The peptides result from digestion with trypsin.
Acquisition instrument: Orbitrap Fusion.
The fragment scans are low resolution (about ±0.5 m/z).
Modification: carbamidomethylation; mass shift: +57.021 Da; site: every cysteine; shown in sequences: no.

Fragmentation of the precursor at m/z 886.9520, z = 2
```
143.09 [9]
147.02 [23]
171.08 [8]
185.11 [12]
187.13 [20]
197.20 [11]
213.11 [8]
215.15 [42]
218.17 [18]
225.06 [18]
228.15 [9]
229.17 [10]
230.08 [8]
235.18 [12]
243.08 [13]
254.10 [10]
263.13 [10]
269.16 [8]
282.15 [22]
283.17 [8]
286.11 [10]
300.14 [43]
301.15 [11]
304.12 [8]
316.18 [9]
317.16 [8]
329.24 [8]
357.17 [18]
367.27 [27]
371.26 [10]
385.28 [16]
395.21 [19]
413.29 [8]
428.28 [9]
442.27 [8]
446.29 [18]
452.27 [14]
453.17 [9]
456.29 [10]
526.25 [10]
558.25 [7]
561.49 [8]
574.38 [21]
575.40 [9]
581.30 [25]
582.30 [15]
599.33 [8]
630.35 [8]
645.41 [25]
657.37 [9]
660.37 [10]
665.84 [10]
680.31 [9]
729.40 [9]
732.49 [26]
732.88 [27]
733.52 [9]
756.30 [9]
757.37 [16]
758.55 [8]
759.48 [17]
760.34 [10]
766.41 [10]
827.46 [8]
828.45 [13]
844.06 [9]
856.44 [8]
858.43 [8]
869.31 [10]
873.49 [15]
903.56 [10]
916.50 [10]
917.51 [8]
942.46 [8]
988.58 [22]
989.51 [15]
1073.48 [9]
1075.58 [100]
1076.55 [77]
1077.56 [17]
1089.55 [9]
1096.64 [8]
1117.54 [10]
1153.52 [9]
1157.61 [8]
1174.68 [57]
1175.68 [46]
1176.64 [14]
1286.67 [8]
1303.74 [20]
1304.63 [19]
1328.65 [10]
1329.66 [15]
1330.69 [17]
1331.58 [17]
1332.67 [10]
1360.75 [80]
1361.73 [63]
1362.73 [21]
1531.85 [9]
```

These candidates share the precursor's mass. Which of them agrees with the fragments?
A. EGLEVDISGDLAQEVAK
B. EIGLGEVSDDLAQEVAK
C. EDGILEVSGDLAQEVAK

EIGLGEVSDDLAQEVAK, candidate B.

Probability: 0.99
Assignments: 1075.58 [y10]; 1360.75 [y13]; 1076.55 [y10 isotope]; 1361.73 [y13 isotope]; 1174.68 [y11]; 1175.68 [y11 isotope]; 300.14 [b3]; 215.15 [a2]; 645.41 [y6]; 581.30 [b6-H2O]; 147.02 [y1]; 988.58 [y9]; 282.15 [b3-H2O]; 574.38 [y5]; 1303.74 [y12]; 1304.63 [y12 isotope]; 395.21 [b4-H2O]; 446.29 [y4]; 218.17 [y2]; 385.28 [a4]; 873.49 [y8]; 989.51 [y9 isotope]; 452.27 [b5-H2O]; 243.08 [b2]; 575.40 [y5 isotope]; 428.28 [y4-H2O or y8-H2O++]; 442.27 [a5]; 1286.67 [y12-NH3]; 856.44 [y8-NH3]; 1157.61 [y11-NH3]; 413.29 [b4]; 599.33 [b6]